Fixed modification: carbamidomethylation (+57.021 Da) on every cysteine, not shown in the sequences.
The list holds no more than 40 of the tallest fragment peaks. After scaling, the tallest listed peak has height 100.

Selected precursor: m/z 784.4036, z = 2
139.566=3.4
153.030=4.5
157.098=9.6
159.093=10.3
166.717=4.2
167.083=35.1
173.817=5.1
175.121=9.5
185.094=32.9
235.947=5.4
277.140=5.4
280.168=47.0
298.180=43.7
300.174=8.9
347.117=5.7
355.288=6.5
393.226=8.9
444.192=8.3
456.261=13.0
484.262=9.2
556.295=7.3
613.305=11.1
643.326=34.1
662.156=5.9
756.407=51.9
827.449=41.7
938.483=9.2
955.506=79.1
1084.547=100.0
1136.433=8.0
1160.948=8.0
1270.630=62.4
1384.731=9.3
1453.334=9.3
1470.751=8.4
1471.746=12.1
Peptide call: PSLWEQALSYFAR (99%)
Molecular formula: C74H106N18O20
Calculated mass: 1566.7831 Da
Precursor mass error: +6.1 ppm
Share of listed intensity explained: 89%
Bonds covered: 11 of 12
From protein: Vacuolar protein sorting-associated protein 11 homolog (VPS11, Q9H270)
Location: 717-729
Organism: Homo sapiens
Matched peaks:
139.566=3.4 [?]
153.030=4.5 [?]
157.098=9.6 [a2]
159.093=10.3 [imm(W)]
166.717=4.2 [?]
167.083=35.1 [b2-H2O]
173.817=5.1 [?]
175.121=9.5 [y1]
185.094=32.9 [b2]
235.947=5.4 [?]
277.140=5.4 [?]
280.168=47.0 [b3-H2O]
298.180=43.7 [b3]
300.174=8.9 [LW internal]
347.117=5.7 [?]
355.288=6.5 [?]
393.226=8.9 [y3]
444.192=8.3 [WEQ internal]
456.261=13.0 [a4]
484.262=9.2 [b4]
556.295=7.3 [y4]
613.305=11.1 [b5]
643.326=34.1 [y5]
662.156=5.9 [?]
756.407=51.9 [y6]
827.449=41.7 [y7]
938.483=9.2 [y8-NH3]
955.506=79.1 [y8]
1084.547=100.0 [y9]
1136.433=8.0 [?]
1160.948=8.0 [?]
1270.630=62.4 [y10]
1384.731=9.3 [?]
1453.334=9.3 [?]
1470.751=8.4 [y12]
1471.746=12.1 [y12 isotope]

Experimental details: Derived from Homo sapiens. Tandem mass spectra were obtained by HCD.